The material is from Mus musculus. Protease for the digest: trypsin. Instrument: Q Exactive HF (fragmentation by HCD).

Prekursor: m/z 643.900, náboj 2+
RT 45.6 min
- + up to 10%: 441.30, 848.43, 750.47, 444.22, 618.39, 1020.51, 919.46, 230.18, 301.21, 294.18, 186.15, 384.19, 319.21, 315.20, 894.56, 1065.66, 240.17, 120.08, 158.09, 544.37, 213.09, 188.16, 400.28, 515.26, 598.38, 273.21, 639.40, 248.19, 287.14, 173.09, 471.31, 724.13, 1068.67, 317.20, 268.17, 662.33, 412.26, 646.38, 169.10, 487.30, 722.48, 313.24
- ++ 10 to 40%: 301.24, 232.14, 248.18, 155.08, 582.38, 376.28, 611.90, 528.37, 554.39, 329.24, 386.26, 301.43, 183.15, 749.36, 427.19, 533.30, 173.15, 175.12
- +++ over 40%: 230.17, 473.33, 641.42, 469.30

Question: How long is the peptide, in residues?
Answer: Residues: 8.

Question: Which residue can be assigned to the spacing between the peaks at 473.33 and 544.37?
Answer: It works out to 71.04, which fits alanine (A) (residue mass 71.04).

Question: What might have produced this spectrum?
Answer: (+229.16)-VGM(+15.99)IPAPK(+229.16), probability 99%

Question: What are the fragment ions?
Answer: {"intact tag": 230.17, "a1": 301.24, "b1": 329.24, "y1": 376.28, "b2": 386.26, "b3-CH4SO": 469.30, "y2": 473.33, "b3": 533.30, "y3": 544.37, "b4-CH4SO": 582.38, "parent-CH4SO^2": 611.90, "a4": 618.39, "y4": 641.42, "b4": 646.38, "b6-CH4SO": 750.47, "y7-CH4SO": 894.56}

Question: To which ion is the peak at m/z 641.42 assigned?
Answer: m/z 641.42 corresponds to y4, i.e. the last 4 residues (PAPK), charge 1+.

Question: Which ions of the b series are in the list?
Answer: b1, b2, b3 and b4.

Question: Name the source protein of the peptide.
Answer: SURP and G-patch domain-containing protein 2 (Sugp2, Q8CH09), residues 945 to 952.